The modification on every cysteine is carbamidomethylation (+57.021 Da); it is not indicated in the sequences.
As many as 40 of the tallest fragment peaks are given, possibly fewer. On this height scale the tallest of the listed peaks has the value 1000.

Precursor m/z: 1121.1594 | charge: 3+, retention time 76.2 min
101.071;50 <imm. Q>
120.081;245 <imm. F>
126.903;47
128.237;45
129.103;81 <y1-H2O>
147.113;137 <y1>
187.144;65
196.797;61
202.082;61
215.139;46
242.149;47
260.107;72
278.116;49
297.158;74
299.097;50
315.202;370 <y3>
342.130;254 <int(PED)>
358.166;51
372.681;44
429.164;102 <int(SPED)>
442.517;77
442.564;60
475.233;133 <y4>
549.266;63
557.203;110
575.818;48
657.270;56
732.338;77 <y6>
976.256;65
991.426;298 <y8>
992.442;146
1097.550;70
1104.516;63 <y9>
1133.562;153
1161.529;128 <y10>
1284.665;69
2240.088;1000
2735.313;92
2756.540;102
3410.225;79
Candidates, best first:
  EFDNSLFTIQVSPEDCTGCGICVEQCPAK, 0.90
Elemental formula: C140H217N37O51S4
Calculated mass: 3360.4407 Da
Protein match: Pyruvate:ferredoxin (Flavodoxin) oxidoreductase (HMPREF9195_00206, A0AA87NRN2)
Location: 737-765
Neutral mass: 3360.456 Da
Stretches of unproven order: E1-C19, C22-V23, E24-Q25, P27-A28

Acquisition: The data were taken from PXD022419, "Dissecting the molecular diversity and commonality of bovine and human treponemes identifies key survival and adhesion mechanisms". Recorded for this sample: organism: Treponema sp. T19; material: cell pellet. The protein sample was treated with trypsin for digestion. Acquisition was done on Q Exactive.